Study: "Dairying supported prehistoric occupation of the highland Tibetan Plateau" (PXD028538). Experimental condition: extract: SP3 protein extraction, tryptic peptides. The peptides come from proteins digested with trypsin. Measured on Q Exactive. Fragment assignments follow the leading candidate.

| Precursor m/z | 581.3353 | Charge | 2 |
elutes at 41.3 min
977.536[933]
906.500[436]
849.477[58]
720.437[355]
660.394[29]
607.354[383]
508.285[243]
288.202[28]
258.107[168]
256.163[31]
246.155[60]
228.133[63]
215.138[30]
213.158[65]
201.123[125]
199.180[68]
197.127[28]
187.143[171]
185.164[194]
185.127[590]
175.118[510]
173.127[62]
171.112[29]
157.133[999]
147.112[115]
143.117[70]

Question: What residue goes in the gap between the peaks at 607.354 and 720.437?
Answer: Taking the difference yields 113.083, in agreement with leucine or isoleucine (L/I), residue mass 113.084.

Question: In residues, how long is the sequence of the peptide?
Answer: It contains 11 residues.

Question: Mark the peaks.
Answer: y1 175.118; y2 246.155; y4 508.285; y5 607.354; y6 720.437; y7 849.477; y8 906.500; y9 977.536; b2 185.127; b3 256.163; a2 157.133; int. VA-CO 143.117; int. VA 171.112; int. IV-CO 185.164; int. IV 213.158; int. AGE 258.107

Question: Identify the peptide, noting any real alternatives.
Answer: {"AIAGEIVYVAR": "99%"}

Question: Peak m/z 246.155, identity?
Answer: Ion y2 is the peak at m/z 246.155: the last 2 residues (AR), charge 1+.

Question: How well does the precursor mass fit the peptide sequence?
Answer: The error is +0.6 ppm, given a calculated m/z of 581.3350.